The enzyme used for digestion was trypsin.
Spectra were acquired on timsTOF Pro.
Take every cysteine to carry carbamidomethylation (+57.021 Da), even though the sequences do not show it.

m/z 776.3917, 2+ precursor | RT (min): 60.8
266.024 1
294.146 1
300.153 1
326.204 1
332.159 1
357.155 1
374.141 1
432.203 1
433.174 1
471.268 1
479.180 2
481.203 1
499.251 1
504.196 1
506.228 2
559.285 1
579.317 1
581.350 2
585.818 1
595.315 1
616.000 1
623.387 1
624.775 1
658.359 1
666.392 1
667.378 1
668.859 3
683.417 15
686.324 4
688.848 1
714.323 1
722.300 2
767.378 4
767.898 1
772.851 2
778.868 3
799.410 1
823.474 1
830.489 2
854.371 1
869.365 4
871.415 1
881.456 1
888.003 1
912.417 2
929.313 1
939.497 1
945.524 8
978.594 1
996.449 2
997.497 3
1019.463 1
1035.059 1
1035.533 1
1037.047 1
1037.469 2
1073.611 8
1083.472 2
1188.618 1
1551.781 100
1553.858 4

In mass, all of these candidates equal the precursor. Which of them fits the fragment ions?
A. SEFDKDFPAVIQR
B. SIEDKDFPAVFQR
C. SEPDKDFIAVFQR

Choose A, SEFDKDFPAVIQR.

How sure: firm
What each peak is: {"y(6)": 683.417, "y(7)": 830.489, "y(8)": 945.524, "y(9)": 1073.611, "y(10)": 1188.618, "b(4)": 479.180, "b(6)": 722.300, "b(7)": 869.365, "b(9)": 1037.469, "y(6)-NH3": 666.392, "y(10)-H2O^2": 585.818, "b(9)-H2O": 1019.463, "parent-H2O^2": 767.378, "parent": 1551.781, "int. FDKD": 506.228}